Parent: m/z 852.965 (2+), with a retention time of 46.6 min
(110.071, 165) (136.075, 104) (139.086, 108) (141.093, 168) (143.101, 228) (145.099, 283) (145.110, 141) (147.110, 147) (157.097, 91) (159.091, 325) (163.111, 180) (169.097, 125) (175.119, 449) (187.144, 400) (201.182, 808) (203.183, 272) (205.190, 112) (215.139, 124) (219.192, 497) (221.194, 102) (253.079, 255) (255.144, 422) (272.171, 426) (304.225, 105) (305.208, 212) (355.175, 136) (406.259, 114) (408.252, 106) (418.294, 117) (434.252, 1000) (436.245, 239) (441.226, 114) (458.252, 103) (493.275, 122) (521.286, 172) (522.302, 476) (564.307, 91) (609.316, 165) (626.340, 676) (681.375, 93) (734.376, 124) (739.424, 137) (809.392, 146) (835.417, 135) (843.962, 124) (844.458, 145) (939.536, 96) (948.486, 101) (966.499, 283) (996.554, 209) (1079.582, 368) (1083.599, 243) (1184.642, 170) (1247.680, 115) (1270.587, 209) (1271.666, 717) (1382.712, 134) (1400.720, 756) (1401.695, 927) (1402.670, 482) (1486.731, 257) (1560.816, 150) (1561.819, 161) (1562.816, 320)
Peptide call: (+304.21)-ESTSGSLLPAWPR, probability 0.99
Modifications: an iTRAQ 8-plex tag on the N-terminus | Formula: C69[13C]7H121N20[15N]O23 | Monoisotopic mass: 1703.9149 Da | Matched intensity: 43% | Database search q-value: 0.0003 | Organism: Penaeus vannamei | Measured neutral mass: 1703.915 Da
Labelled peaks: 159.091 is immonium W | 169.097 is internal-PA | 175.119 is y1 | 255.144 is y2-NH3 | 272.171 is y2 | 355.175 is internal-PAW | 406.259 is a1 | 434.252 is b1 | 441.226 is y3-NH3 | 458.252 is y3 | 521.286 is b2 | 609.316 is y5-NH3 | 626.340 is y5 | 739.424 is y6 | 835.417 is b6-H2O | 843.962 is prec-H2O 2+ | 844.458 is prec-NH3 2+ | 939.536 is y8 | 948.486 is b7-H2O | 966.499 is b7 | 996.554 is y9 | 1079.582 is b8 | 1083.599 is y10 | 1184.642 is y11 | 1247.680 is b10 | 1271.666 is y12

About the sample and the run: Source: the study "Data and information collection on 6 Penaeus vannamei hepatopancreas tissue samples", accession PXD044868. Sample from Penaeus vannamei. Recorded for this sample: material: hepatopancreas; treatment: white spot syndrome virus infection; time: 12 h post infection. The protease here was trypsin. Note that the instrument was Q Exactive HF.